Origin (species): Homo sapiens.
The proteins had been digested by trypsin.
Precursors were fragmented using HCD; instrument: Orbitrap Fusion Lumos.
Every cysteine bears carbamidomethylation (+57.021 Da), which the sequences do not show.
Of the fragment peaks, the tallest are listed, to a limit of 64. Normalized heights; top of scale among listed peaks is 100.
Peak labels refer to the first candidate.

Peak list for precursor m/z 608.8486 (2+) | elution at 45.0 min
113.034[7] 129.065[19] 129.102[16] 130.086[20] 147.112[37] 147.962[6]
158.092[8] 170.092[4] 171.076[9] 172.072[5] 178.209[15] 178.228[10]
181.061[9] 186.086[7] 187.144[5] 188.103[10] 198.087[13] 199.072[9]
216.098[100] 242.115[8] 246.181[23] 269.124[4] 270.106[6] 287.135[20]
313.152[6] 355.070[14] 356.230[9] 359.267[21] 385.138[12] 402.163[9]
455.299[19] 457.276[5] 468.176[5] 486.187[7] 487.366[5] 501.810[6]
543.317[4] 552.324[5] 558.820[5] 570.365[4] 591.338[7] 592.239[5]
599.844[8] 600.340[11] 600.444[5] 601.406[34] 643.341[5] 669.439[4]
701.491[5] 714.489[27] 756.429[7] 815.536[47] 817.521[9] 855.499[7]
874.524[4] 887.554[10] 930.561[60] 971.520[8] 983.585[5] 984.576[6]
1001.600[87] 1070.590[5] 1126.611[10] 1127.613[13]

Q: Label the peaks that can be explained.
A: y1 +K at 147.112; y2 +V at 246.181; y3 +L at 359.267; y4 +K at 487.366; y5 +I at 600.444; y6 +T at 701.491; y8 +AD at 887.554; y9 +N at 1001.600; b3 +GGT at 216.098; b10 at 971.520; b11 +V at 1070.590; y1-H2O at 129.102; y1-NH3 at 130.086; y9-H2O at 983.585; y9-NH3 at 984.576; y10-NH3²⁺ at 543.317; b3-H2O at 198.087; a3 at 188.103; prec-H2O²⁺ at 599.844; prec-NH3²⁺ at 600.340; NA-CO internal at 158.092; NA internal at 186.086; TNA-H2O internal at 269.124; TNA internal at 287.135; TNAD internal at 402.163

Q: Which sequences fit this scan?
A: GGTNADTIKLVK - very high, 99%